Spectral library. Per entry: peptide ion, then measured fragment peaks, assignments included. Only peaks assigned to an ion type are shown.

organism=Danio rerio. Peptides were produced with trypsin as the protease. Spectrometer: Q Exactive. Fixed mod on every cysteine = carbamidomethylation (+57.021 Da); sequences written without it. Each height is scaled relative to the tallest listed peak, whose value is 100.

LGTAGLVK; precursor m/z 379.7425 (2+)
(72.082,59) = immonium V, (74.061,6) = immonium T, (84.081,12) = immonium K-NH3, (86.097,100) = immonium L/I, (129.102,15) = y1-H2O, (130.086,7) = y1-NH3,
(143.118,5) = a2, (147.113,11) = y1, (159.076,3) = internal GT, (171.112,5) = b2, (185.165,7) = internal LV-CO, (213.159,2) = internal LV,
(229.154,3) = y2-NH3, (244.165,10) = y5 2+, (246.179,4) = y2, (382.207,2) = b5-H2O, (400.219,2) = b5, (416.287,2) = y4,
(588.369,2) = y6, (627.383,2) = y7-H2O, (645.390,3) = y7
Reliability: 99%

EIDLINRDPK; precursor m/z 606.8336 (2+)
(84.045,20) = immonium E-H2O, (84.081,50) = immonium K-NH3, (86.097,99) = immonium L/I, (87.056,7) = immonium N, (88.040,6) = immonium D, (101.108,7) = immonium K,
(102.055,18) = a1, (129.102,60) = y1-H2O, (130.086,14) = y1-NH3, (147.113,34) = y1, (215.139,44) = a2, (225.123,10) = b2-H2O,
(226.155,20) = y2-H2O, (243.133,7) = b2, (244.165,100) = y2, (742.418,10) = y6, (855.504,7) = y7, (951.490,14) = b8-H2O,
(969.498,45) = b8
Reliability: 99%

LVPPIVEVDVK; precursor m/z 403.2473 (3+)
(84.045,10) = immonium E-H2O, (84.081,6) = immonium K-NH3, (86.097,100) = immonium L/I, (88.040,5) = immonium D, (102.055,12) = immonium E, (129.102,9) = y1-H2O,
(130.086,6) = y1-NH3, (147.112,12) = y1, (169.133,4) = internal VP-CO, (183.149,4) = internal PI-CO, (185.164,13) = a2, (195.113,3) = internal PP,
(197.128,6) = internal VP, (201.122,5) = internal VE-CO, (211.144,3) = internal PI, (213.159,5) = b2, (228.170,2) = y2-H2O, (229.118,5) = internal VE,
(229.153,6) = y2-NH3, (246.181,13) = y2, (308.195,15) = internal PPI, (310.211,2) = b3, (326.134,2) = internal EVD-H2O, (344.143,3) = internal EVD,
(361.207,3) = y3, (379.269,2) = a4, (407.264,6) = b4, (443.214,2) = internal VEVD, (460.275,3) = y4, (520.346,2) = b5,
(571.309,2) = y5-H2O, (589.318,4) = y5, (688.383,3) = y6
Reliability: 99%